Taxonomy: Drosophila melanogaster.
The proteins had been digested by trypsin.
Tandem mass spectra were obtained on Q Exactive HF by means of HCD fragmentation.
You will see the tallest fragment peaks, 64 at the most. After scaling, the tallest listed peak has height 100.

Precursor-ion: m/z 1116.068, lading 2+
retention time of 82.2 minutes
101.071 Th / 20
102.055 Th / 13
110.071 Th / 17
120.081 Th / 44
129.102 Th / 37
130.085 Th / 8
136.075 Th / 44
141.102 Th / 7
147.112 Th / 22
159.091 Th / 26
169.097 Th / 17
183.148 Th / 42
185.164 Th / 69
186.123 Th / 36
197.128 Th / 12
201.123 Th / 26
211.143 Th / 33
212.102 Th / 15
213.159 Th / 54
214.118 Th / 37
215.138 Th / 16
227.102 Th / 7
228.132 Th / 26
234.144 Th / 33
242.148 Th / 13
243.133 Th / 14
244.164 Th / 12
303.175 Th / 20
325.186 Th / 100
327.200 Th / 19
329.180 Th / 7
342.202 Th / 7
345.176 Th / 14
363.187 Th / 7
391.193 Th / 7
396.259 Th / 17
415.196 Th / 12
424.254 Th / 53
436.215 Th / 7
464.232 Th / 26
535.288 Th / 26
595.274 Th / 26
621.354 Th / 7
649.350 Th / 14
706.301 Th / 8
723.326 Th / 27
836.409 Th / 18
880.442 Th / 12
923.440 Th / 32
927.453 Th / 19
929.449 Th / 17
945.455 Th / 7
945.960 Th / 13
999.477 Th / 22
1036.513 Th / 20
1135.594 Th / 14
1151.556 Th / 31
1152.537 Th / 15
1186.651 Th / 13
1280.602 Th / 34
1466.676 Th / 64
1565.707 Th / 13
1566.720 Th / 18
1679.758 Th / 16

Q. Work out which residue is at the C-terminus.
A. Lysine [K].

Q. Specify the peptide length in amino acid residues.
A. Residues: 19.

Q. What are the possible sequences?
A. VIEPLNVWEDLSLQMTESK 99%

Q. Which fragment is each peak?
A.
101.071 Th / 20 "Q immonium"
102.055 Th / 13 "E immonium"
110.071 Th / 17 "?"
120.081 Th / 44 "?"
129.102 Th / 37 "y1-H2O"
130.085 Th / 8 "y1-NH3"
136.075 Th / 44 "?"
141.102 Th / 7 "?"
147.112 Th / 22 "y1"
159.091 Th / 26 "W immonium"
169.097 Th / 17 "?"
183.148 Th / 42 "?"
185.164 Th / 69 "a2"
186.123 Th / 36 "?"
197.128 Th / 12 "?"
201.123 Th / 26 "?"
211.143 Th / 33 "?"
212.102 Th / 15 "?"
213.159 Th / 54 "b2"
214.118 Th / 37 "?"
215.138 Th / 16 "?"
227.102 Th / 7 "?"
228.132 Th / 26 "?"
234.144 Th / 33 "y2"
242.148 Th / 13 "?"
243.133 Th / 14 "?"
244.164 Th / 12 "?"
303.175 Th / 20 "?"
325.186 Th / 100 "internal PLN"
327.200 Th / 19 "internal LNV"
329.180 Th / 7 "internal SLQ"
342.202 Th / 7 "b3"
345.176 Th / 14 "y3-H2O"
363.187 Th / 7 "y3"
391.193 Th / 7 "?"
396.259 Th / 17 "?"
415.196 Th / 12 "internal VWE"
424.254 Th / 53 "internal PLNV"
436.215 Th / 7 "?"
464.232 Th / 26 "y4"
535.288 Th / 26 "?"
595.274 Th / 26 "y5"
621.354 Th / 7 "?"
649.350 Th / 14 "b6-NH3"
706.301 Th / 8 "y6-NH3"
723.326 Th / 27 "y6"
836.409 Th / 18 "y7"
880.442 Th / 12 "?"
923.440 Th / 32 "y8"
927.453 Th / 19 "?"
929.449 Th / 17 "?"
945.455 Th / 7 "y16(2+)"
945.960 Th / 13 "y16(2+) 13C"
999.477 Th / 22 "?"
1036.513 Th / 20 "?"
1135.594 Th / 14 "?"
1151.556 Th / 31 "y10"
1152.537 Th / 15 "?"
1186.651 Th / 13 "?"
1280.602 Th / 34 "y11"
1466.676 Th / 64 "y12"
1565.707 Th / 13 "?"
1566.720 Th / 18 "?"
1679.758 Th / 16 "?"

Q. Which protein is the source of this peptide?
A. Peptide transporter family 1 (yin, P91679), residues 427 to 445.

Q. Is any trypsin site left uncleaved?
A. Zero.